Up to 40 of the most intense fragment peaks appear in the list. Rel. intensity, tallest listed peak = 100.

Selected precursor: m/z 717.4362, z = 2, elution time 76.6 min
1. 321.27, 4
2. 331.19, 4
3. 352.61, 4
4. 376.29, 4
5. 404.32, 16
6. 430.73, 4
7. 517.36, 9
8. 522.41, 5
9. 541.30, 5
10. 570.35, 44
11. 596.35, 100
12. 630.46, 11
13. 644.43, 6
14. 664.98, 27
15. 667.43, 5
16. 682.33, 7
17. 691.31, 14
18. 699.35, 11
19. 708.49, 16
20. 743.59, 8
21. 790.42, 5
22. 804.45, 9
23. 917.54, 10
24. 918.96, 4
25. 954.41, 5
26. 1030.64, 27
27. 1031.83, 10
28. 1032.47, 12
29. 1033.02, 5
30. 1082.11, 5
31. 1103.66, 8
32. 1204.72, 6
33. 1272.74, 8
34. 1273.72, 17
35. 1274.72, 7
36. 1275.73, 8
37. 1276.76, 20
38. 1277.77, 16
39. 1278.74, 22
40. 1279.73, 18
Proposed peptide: (+304.21)-VLLISGSEVGR
Posterior probability: 0.99
Lower-ranked matches: none
Formula: C57[13C]7H113N15[15N]2O19; Explained intensity: 28%; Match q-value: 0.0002; Protein: NADPH:quinone oxidoreductase 2 (KY5_4741c, A0A291QDH8); Stretches of unproven order: S5-E8, V9-R11
Fragment annotation: [(1030.64, "y10"), (404.32, "b1"), (708.49, "p-H2O++"), (691.31, "y7"), (630.46, "b3"), (917.54, "y9"), (1031.83, "y10 M+1"), (517.36, "b2"), (804.45, "y8"), (1103.66, "b8"), (743.59, "b4"), (331.19, "y3"), (376.29, "a1")]

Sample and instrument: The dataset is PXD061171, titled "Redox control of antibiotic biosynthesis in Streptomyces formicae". Sample: Streptomyces formicae. Recorded for this sample: material: whole-cell biomass; medium: SFM agar; time: 5 days growth. The sample was digested using trypsin. Instrument: Orbitrap Eclipse, CID. Fragments were measured at unit resolution, so match them within 0.5 m/z.